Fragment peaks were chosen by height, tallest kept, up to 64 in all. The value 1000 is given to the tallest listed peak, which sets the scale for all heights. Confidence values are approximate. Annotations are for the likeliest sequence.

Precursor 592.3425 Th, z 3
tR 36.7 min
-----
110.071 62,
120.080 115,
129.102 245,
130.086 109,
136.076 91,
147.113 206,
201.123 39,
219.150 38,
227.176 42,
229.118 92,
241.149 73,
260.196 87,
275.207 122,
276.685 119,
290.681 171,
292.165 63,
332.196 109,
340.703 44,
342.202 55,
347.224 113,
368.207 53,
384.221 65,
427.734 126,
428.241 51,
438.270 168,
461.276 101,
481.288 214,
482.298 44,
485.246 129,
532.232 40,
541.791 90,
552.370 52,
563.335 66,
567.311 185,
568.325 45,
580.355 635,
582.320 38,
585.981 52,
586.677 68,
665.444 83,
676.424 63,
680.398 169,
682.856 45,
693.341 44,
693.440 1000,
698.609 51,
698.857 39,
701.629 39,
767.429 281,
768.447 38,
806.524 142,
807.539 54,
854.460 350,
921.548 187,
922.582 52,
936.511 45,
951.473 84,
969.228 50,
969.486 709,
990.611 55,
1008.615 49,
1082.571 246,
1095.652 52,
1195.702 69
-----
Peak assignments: 147.113 y1; 275.207 y2; 438.270 y3; 567.311 y4; 680.398 y5; 340.703 y5(2+); 767.429 y6; 384.221 y6(2+); 854.460 y7; 427.734 y7(2+); 969.486 y8; 485.246 y8(2+); 1082.571 y9; 541.791 y9(2+); 368.207 b3; 481.288 b4; 241.149 b4(2+); 580.355 b5; 290.681 b5(2+); 693.440 b6; 347.224 b6(2+); 806.524 b7; 921.548 b8; 461.276 b8(2+); 129.102 y1-H2O; 130.086 y1-NH3; 951.473 y8-H2O; 563.335 b5-NH3; 665.444 a6; 201.123 SL internal; 227.176 LL internal; 229.118 LD internal; 292.165 YK internal; 342.202 LLD internal; 136.076 imm. Y
Candidate: NPRIVLLDSSLEYKK (firm)
Modified residues: none
Chemical formula: C80H135N21O24
Theoretical neutral mass: 1773.9989 Da
Bond coverage: 12 of 14
Source protein: T-complex protein 1 subunit gamma (CCT3, P49368)
Residues: 235-249
Order taken from the database: N1-R3

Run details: Source organism: Homo sapiens. The proteins were cleaved with trypsin. Precursors were fragmented using HCD.